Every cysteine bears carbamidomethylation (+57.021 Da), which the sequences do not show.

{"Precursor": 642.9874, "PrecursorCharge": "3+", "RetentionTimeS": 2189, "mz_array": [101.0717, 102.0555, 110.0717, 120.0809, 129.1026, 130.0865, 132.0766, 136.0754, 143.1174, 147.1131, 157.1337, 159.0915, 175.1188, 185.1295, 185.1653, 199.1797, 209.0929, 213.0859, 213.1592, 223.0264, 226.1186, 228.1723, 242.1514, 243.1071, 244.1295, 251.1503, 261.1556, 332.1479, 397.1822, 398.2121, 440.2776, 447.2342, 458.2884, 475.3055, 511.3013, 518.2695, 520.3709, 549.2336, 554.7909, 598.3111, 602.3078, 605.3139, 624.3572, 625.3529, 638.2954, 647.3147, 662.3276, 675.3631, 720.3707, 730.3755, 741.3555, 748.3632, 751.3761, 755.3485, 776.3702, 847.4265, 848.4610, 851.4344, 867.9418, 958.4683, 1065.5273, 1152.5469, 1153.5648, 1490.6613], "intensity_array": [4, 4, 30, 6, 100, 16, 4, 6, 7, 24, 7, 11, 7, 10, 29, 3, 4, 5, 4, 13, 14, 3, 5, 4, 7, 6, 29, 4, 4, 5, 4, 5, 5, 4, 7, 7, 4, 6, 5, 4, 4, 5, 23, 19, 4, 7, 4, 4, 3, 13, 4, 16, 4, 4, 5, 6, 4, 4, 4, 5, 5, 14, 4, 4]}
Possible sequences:
1. KDSAM[Oxidation]LLSGCSHLLHNK [0.99]
Precursor mass error: -2.5 ppm | Matched intensity: 44% | Backbone bonds with an ion: 10 of 16 | Protein: UDP-glucuronosyltransferase 1A1 (UGT1A1, P22309)
Fragment annotation:
- H immonium, 110.0717
- y1-H2O, 129.1026
- y1-NH3, 130.0865
- y1, 147.1131
- b2-H2O, 226.1186
- b2, 244.1295
- y2, 261.1556
- y3, 398.2121
- y4, 511.3013
- b5, 549.2336
- b6, 662.3276
- y7, 848.4610
- y9, 1065.5273
- y10, 1152.5469

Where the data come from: The sample material stems from Homo sapiens. Recorded for this sample: material: liver tissue; method: LC-MS/MS, Q Exactive HF. Digestion: trypsin. The spectra were recorded with HCD fragmentation.